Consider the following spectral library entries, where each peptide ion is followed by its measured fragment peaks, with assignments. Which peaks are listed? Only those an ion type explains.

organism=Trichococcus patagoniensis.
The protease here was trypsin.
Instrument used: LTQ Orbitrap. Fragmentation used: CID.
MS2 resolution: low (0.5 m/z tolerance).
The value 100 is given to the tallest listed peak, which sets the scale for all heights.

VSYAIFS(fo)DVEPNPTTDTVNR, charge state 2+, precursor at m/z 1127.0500
-----
533.91=6 b5
604.08=6 y5
680.99=4 b6
705.13=5 y6
903.32=15 y8
911.17=6 b8
1010.07=22 b9
1033.73=4 y18(2+)
1096.55=7 y10-H2O
1114.36=100 y10
1139.13=13 b10
1225.51=9 y11-H2O
1243.39=58 y11
1244.45=9 y11 isotope
1342.48=14 y12
1350.40=17 b12
1351.39=4 b12 isotope
1457.51=10 y13
1548.36=9 b14
1572.46=20 y14
1573.38=6 y14 isotope
1631.47=7 b15-H2O
1649.52=5 b15
1764.65=3 b16
-----
Estimated confidence: 0.90